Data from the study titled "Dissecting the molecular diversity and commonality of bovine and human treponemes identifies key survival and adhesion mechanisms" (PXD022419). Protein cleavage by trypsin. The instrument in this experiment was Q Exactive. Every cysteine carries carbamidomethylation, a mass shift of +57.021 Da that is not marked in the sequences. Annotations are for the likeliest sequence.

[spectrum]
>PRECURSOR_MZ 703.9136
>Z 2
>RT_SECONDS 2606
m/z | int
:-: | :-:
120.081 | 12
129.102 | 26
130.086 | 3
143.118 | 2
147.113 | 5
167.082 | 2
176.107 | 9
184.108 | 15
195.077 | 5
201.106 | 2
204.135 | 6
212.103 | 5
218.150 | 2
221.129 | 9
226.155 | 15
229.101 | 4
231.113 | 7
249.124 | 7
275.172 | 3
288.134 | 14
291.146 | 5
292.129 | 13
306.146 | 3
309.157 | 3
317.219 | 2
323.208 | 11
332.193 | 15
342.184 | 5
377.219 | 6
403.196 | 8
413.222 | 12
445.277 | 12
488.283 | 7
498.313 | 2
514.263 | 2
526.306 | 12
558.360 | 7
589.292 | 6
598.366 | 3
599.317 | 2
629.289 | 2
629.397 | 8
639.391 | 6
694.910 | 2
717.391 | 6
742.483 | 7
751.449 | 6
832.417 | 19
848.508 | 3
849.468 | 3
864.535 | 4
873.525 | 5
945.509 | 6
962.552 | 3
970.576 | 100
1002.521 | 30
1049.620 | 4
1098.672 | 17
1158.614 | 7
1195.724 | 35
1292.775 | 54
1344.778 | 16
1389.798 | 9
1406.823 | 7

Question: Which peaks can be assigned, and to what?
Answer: 970.576 y10, 1292.775 y13, 1195.724 y12, 129.102 y1-H2O, 1098.672 y11, 184.108 a2, 332.193 y4, 226.155 int. PK, 292.129 b3-NH3, 445.277 y5, 413.222 int. PMIA, 526.306 int. PMIAI, 323.208 int. PPK, 629.397 y7, 1406.823 precursor, 742.483 y8, 558.360 y6, 639.391 int. PMIAII, 342.184 int. PMI, 147.113 y1, 291.146 b3-H2O, 873.525 y9, 212.103 b2, 195.077 b2-NH3, 229.101 int. PM, 130.086 y1-NH3, 309.157 b3, 275.172 y3, 849.468 b8, 598.366 y12^2+, 962.552 b9, 218.150 y2, 201.106 int. PM-CO, 694.910 precursor-H2O^2+

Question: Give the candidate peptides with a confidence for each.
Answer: {"NPPKPMIAIIGGAK": 0.99}
Looks chimeric with: FTGVGIDTQGNIGK, 2+, precursor 703.87. Ions: 204.135 y2, 249.124 b2, 306.146 b3, 317.219 y3, 488.283 y5, 717.391 y7, 832.417 y8, 1002.521 y10, 1158.614 y12